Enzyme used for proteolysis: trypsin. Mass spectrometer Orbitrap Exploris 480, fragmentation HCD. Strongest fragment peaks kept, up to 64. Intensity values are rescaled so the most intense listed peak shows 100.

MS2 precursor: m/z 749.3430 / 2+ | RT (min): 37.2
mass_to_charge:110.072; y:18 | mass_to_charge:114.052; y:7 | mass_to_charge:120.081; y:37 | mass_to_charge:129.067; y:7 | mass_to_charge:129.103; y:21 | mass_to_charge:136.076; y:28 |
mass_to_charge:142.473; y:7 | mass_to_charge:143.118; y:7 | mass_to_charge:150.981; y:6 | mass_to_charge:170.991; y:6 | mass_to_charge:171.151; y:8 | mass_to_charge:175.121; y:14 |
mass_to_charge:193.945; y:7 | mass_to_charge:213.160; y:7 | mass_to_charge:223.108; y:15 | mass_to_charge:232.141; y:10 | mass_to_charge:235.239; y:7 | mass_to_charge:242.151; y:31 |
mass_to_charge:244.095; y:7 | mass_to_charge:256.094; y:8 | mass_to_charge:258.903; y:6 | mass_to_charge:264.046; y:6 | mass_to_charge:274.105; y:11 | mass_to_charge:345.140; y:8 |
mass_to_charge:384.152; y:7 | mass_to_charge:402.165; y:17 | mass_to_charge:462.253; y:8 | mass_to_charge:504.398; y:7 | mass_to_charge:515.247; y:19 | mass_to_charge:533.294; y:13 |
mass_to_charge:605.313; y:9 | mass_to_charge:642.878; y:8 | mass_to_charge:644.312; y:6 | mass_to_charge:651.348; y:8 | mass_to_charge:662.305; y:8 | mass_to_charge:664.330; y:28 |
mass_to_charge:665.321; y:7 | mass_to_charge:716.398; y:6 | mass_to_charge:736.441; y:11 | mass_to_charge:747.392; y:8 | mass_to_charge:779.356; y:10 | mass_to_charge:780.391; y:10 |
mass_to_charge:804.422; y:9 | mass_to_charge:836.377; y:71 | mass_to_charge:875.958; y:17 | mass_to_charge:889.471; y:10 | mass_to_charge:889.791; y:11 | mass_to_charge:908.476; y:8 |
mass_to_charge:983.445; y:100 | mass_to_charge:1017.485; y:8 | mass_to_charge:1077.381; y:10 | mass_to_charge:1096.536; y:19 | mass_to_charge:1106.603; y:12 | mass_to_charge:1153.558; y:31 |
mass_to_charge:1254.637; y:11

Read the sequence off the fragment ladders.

For precursor m/z 749.3430 and charge 2+: neutral mass 1496.671 Da.

Series: y; read from: C-terminus; start: water plus a proton (19.018):
y1 175.121: +156.103 = R
y2 232.141: +57.020 = G
y4 462.253: +230.112 = a gap consistent with M + V
y5 533.294: +71.041 = A
y6 664.330: +131.036 = M
y7 779.356: +115.026 = D
y8 836.377: +57.021 = G
y9 983.445: +147.068 = F
y10 1096.536: +113.091 = L/I
y11 1153.558: +57.022 = G
Whole peptide (MH+) minus the last y ion: 344.12 = an unread stretch

Take a proton (1.007) as the start and read the b series from the N-terminus:
b ion 129.067: +128.060 = a gap consistent with Q, or A + G
b ion 244.095: +115.028 = D
b ion 345.140: +101.045 = T
b ion 402.165: +57.025 = G
b ion 515.247: +113.082 = L/I
b ion 662.305: +147.058 = F

Partial sequence: {128.060}DTGLFGDMA{230.112}GR. L = Leu or Ile.

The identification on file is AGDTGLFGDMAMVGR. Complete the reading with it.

AG accounts for the 128.060 gap (calc. 128.059).
MV accounts for the 230.112 gap (calc. 230.109).
Its calculated mass is 1496.675 Da, and the precursor gives 1496.671.

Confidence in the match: strong, 90%
What each peak is: F immonium = 120.081, b2+ = 129.067, y1+ = 175.121, y2+ = 232.141, b3+ = 244.095, GDT-H2O internal = 256.094, GDT internal = 274.105, b4+ = 345.140, b5-H2O+ = 384.152, b5+ = 402.165, y4+ = 462.253, b6+ = 515.247, y5+ = 533.294, b7-H2O+ = 644.312, b7+ = 662.305, y6+ = 664.330, y7+ = 779.356, y8+ = 836.377, y9+ = 983.445, y10+ = 1096.536, y11+ = 1153.558